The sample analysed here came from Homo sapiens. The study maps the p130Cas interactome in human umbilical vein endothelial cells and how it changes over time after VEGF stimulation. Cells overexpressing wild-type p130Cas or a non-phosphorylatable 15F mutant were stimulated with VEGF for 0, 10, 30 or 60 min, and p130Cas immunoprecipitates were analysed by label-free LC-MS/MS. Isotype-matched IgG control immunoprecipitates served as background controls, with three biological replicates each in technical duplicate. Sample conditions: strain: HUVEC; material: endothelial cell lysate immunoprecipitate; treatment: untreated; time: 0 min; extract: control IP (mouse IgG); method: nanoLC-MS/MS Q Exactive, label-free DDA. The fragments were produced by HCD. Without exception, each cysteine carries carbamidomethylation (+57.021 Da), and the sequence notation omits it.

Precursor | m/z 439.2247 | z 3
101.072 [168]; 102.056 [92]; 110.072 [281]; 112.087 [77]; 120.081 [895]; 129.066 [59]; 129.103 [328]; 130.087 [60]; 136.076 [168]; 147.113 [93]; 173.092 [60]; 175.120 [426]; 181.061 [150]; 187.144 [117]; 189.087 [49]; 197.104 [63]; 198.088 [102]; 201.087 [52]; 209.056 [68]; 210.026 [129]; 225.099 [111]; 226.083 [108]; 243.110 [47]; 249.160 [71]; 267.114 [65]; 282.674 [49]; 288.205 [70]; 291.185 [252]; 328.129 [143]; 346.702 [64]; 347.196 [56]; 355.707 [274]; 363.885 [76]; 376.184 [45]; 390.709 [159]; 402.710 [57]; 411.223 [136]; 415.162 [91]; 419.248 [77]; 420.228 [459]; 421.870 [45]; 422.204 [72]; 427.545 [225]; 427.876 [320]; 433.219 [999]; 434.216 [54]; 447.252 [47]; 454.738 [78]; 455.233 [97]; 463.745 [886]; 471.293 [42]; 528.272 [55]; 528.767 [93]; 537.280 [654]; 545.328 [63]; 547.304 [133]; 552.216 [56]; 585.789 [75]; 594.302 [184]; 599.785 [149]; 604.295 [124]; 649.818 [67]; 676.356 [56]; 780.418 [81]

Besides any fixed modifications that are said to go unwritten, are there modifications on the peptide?
No modification to report.

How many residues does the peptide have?
Peptide length = 10 residues.

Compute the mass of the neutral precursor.
Neutral mass = 3 × (m/z − 1.00728) = 1314.652 Da.

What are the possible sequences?
QNFSEEHLRR (0.99)

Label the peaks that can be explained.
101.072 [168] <a1>; 102.056 [92] <imm. E>; 110.072 [281] <imm. H>; 112.087 [77] <imm. R-NH3>; 120.081 [895] <imm. F>; 129.066 [59] <unknown>; 129.103 [328] <unknown>; 130.087 [60] <unknown>; 136.076 [168] <unknown>; 147.113 [93] <unknown>; 173.092 [60] <unknown>; 175.120 [426] <y1>; 181.061 [150] <unknown>; 187.144 [117] <unknown>; 189.087 [49] <unknown>; 197.104 [63] <unknown>; 198.088 [102] <unknown>; 201.087 [52] <unknown>; 209.056 [68] <unknown>; 210.026 [129] <unknown>; 225.099 [111] <b2-H2O>; 226.083 [108] <b2-NH3>; 243.110 [47] <b2>; 249.160 [71] <unknown>; 267.114 [65] <unknown>; 282.674 [49] <y4-NH3++>; 288.205 [70] <unknown>; 291.185 [252] <y4++>; 328.129 [143] <unknown>; 346.702 [64] <y5-H2O++>; 347.196 [56] <y5-NH3++>; 355.707 [274] <y5++>; 363.885 [76] <unknown>; 376.184 [45] <unknown>; 390.709 [159] <unknown>; 402.710 [57] <unknown>; 411.223 [136] <y6-H2O++>; 415.162 [91] <unknown>; 419.248 [77] <unknown>; 420.228 [459] <y6++>; 421.870 [45] <unknown>; 422.204 [72] <unknown>; 427.545 [225] <unknown>; 427.876 [320] <unknown>; 433.219 [999] <precursor-H2O+++>; 434.216 [54] <unknown>; 447.252 [47] <unknown>; 454.738 [78] <y7-H2O++>; 455.233 [97] <y7-NH3++>; 463.745 [886] <y7++>; 471.293 [42] <unknown>; 528.272 [55] <y8-H2O++>; 528.767 [93] <y8-NH3++>; 537.280 [654] <y8++>; 545.328 [63] <unknown>; 547.304 [133] <unknown>; 552.216 [56] <unknown>; 585.789 [75] <y9-NH3++>; 594.302 [184] <y9++>; 599.785 [149] <unknown>; 604.295 [124] <unknown>; 649.818 [67] <unknown>; 676.356 [56] <unknown>; 780.418 [81] <unknown>

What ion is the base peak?
What appears at m/z 433.219 is precursor-H2O+++, namely the whole peptide after loss of water.

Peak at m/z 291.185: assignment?
m/z 291.185: y4++, the last 4 residues (HLRR), charge 2+.

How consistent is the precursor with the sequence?
A theoretical m/z of 439.2216 puts the error at +7.1 ppm.